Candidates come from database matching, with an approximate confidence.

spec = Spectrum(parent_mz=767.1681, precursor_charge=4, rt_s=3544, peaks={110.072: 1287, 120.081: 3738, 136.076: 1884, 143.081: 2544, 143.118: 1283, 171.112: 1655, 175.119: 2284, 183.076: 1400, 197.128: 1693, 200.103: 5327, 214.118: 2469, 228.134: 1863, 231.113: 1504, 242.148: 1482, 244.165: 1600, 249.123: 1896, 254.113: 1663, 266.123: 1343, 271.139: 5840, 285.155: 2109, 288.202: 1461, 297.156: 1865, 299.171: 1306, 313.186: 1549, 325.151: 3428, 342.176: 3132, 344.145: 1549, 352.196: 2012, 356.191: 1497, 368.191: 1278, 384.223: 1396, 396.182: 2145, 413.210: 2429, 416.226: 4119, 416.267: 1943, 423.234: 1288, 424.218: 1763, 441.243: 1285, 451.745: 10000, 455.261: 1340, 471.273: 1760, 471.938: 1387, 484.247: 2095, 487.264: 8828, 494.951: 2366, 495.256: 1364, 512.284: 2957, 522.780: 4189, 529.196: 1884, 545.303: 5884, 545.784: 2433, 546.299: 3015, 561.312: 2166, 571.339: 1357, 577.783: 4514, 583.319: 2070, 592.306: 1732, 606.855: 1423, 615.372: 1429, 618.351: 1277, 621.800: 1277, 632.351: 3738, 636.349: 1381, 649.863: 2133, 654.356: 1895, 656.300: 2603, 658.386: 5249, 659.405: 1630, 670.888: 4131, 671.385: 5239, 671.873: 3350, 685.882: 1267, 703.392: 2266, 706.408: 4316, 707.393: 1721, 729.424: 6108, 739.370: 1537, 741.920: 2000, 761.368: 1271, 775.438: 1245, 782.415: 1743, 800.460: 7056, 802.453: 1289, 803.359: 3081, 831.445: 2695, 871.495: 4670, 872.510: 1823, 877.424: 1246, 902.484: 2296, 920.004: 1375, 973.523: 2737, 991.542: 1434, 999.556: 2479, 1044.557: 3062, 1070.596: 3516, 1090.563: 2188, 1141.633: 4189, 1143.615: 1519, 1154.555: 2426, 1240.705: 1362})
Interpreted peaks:
| m/z | ion |
|---|---|
| 175.12 | y1 +R |
| 288.20 | y2 +L |
| 416.27 | y3 +Q |
| 545.30 | y4 +E |
| 658.39 | y5 +L |
| 729.42 | y6 +A |
| 800.46 | y7 +A |
| 871.50 | y8 +A |
| 999.56 | y9 +Q |
| 1070.60 | y10 +A |
| 1141.63 | y11 +A |
| 1240.71 | y12 +V |
| 266.12 | b3 +AGH |
| 561.31 | b6 +PVV |
| 632.35 | b7 +A |
| 703.39 | b8 +A |
| 352.20 | b8^2 |
| 831.45 | b9 +Q |
| 416.23 | b9^2 |
| 902.48 | b10 +A |
| 451.75 | b10^2 |
| 973.52 | b11 +A |
| 487.26 | b11^2 |
| 1044.56 | b12 +A |
| 522.78 | b12^2 |
| 1143.62 | b13 +V |
| 636.35 | b14^2 +Q |
| 143.08 | int. AA |
| 143.12 | int. VA-CO |
| 171.11 | int. VA |
| 197.13 | int. PV |
| 200.10 | int. AQ |
| 214.12 | int. AAA |
| 228.13 | int. VQ |
| 242.15 | int. QL |
| 271.14 | int. AAQ |
| 285.16 | int. AAAA |
| 299.17 | int. AVQ |
| 313.19 | int. AAAV |
| 342.18 | int. AAQA |
| 110.07 | immonium H |
Leading candidate: AGHPVVAAQAAAVQAAAAQAAVAAQAAALEQLR (prob. 99%)
Molecular formula: C132H221N43O41
Monoisotopic mass: 3064.6530 Da
Precursor error: -3.2 ppm
Matched intensity: 52%
Source protein: AT-rich interactive domain-containing protein 3A (ARID3A, Q99856)
Organism: Homo sapiens
Order not shown by the fragments: A1-H3, P4-V6, A15-A21

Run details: Organism of origin: Homo sapiens. Note that fragmentation was by HCD.